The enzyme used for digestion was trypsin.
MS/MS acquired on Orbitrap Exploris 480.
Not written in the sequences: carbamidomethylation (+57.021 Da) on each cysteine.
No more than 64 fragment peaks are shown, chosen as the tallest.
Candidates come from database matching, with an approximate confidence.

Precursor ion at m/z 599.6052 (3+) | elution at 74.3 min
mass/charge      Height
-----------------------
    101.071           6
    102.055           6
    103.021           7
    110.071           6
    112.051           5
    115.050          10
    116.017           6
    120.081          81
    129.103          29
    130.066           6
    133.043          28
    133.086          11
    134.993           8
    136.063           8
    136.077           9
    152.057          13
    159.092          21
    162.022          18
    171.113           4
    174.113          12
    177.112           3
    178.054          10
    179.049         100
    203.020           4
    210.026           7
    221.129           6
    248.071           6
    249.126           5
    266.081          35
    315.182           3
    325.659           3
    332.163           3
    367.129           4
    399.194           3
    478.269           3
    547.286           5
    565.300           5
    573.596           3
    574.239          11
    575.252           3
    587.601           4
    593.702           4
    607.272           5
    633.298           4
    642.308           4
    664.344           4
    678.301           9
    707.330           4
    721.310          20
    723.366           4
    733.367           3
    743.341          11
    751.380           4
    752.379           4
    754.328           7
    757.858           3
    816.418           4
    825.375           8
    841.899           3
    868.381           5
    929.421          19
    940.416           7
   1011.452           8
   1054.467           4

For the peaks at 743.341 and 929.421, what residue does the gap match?
Observed 186.080, residue mass 186.079, matched to tryptophan (W).

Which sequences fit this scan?
[+43.0058]-AGCKNFFWKTFTSC
ID confidence: high

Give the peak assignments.
b1 at 115.050; F immonium at 120.081; C(cam) immonium at 133.043; W immonium at 159.092; y1 at 179.049; internal-TF-CO at 221.129; y2-H2O at 248.071; internal-TF at 249.126; y2 at 266.081; internal-WK at 315.182; y3 at 367.129; internal-KTFT at 478.269; b5 at 574.239; b10-H2O²⁺ at 633.298; b10²⁺ at 642.308; b11-NH3²⁺ at 707.330; b6 at 721.310; y6 at 743.341; b7 at 868.381; y7 at 929.421; b8 at 1054.467

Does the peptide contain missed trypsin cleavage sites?
Total missed: 2 (after K4 and K9).